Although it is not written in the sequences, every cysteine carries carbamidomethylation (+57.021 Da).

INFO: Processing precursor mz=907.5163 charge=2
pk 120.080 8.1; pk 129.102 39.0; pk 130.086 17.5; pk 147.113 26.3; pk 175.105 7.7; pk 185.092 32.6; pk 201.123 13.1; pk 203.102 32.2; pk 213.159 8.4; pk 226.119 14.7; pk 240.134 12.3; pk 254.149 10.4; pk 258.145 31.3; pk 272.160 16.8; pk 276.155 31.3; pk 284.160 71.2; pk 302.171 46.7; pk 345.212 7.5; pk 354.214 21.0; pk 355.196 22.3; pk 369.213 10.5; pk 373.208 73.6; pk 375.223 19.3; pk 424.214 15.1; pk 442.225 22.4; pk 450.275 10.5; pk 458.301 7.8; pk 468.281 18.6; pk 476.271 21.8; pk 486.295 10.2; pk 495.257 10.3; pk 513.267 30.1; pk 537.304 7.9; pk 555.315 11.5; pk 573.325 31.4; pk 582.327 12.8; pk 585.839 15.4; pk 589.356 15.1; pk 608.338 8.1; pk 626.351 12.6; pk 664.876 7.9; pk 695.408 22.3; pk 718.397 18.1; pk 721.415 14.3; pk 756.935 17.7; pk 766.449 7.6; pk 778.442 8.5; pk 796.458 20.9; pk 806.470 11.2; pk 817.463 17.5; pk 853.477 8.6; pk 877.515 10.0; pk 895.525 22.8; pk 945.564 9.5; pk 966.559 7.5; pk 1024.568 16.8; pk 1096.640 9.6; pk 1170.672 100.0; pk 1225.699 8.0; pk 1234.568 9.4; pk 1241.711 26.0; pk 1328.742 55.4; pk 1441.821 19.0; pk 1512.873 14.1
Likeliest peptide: TTVALSAPQKVELTVEK
Conf.: 99%
Monoisotopic mass: 1813.0197 Da
Precursor error: -0.9 ppm
Intensity explained: 80%
Bond coverage: 14 of 16
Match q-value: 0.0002
Source protein: GM2 activator protein (GM2A, Q3S4D6)
Residues: 72-88
Taxon: Equus caballus
Order not fixed by the main ion series: P8-Q9
Fragment matches: 129.102 y1-H2O, 130.086 y1-NH3, 147.113 y1, 175.105 a2, 185.092 b2-H2O, 201.123 internal TV, 203.102 b2, 226.119 internal PQ, 254.149 internal TVA-H2O, 258.145 y2-H2O, 272.160 internal TVA, 276.155 y2, 284.160 b3-H2O, 302.171 b3, 345.212 a4, 354.214 internal PQK, 355.196 b4-H2O, 369.213 internal LSAP, 373.208 b4, 375.223 y3, 468.281 b5-H2O, 476.271 y4, 486.295 b5, 555.315 b6-H2O, 573.325 b6, 582.327 internal PQKVE, 585.839 y10(2+), 589.356 y5, 626.351 b7-H2O, 664.876 y12(2+), 695.408 internal PQKVEL, 718.397 y6, 721.415 y13(2+), 756.935 y14(2+), 806.470 y15(2+), 817.463 y7, 945.564 y8, 1096.640 b11, 1170.672 y10, 1241.711 y11, 1328.742 y12, 1441.821 y13, 1512.873 y14

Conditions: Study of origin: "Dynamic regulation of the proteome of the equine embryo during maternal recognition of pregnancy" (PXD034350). Source organism: Equus caballus. The study examines how the proteome and transcriptome of the equine embryo change during maternal recognition of pregnancy. Embryos were collected by uterine flushing from mares on days 10 to 13 after ovulation, and proteins were compared mainly between small (≤5 mm) and large (≥7 mm) embryos. Protease used: trypsin. Recorded with HCD fragmentation (instrument: Q Exactive HF).